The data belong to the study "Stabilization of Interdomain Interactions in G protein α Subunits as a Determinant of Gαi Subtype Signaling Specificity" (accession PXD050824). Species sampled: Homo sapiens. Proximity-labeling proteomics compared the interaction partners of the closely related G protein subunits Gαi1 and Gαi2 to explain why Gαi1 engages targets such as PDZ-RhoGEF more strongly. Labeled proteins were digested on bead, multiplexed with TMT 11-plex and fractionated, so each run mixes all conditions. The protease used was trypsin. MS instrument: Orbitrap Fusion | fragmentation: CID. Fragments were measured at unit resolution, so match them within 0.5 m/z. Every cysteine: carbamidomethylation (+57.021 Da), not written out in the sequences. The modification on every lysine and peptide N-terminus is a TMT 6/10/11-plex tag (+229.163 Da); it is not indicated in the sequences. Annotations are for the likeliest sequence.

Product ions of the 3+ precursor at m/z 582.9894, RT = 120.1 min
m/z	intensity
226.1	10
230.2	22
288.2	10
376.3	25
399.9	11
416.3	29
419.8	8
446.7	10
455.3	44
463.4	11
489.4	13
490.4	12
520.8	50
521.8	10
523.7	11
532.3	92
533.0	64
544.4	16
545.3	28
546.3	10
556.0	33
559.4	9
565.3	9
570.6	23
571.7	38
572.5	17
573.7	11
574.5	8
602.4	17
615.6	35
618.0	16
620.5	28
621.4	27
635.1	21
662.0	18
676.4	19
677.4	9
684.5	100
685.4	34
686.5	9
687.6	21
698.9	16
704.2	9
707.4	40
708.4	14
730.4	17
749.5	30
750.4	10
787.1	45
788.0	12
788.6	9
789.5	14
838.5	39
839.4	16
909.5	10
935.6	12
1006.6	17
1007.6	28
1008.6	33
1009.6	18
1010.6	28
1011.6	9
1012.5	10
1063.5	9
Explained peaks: 684.5 (b4), 532.3 (y8²⁺), 520.8 (b7²⁺), 787.1 (b11²⁺), 455.3 (b6²⁺), 707.4 (y5), 838.5 (y6), 685.4 (b4+i), 416.3 (y3), 602.4 (b8²⁺), 730.4 (b10²⁺), 839.4 (y6+i), 544.4 (y4), 708.4 (y5+i), 909.5 (b6), 288.2 (y2), 1063.5 (y8), 419.8 (y6²⁺)
Call: NLINPQMYQQLR 99%
Elemental formula: C74[13C]4H128N21[15N]O21S
Bonds covered: 7 of 11
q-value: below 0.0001
Protein: Microtubule-actin cross-linking factor 1, isoforms 1/2/3/4/5 (MACF1, Q9UPN3)
Location: 1607-1618
Taxon: Homo sapiens
Observed mass: 1745.946 Da
Residues the ladder does not order: N1-N4, P5-Q6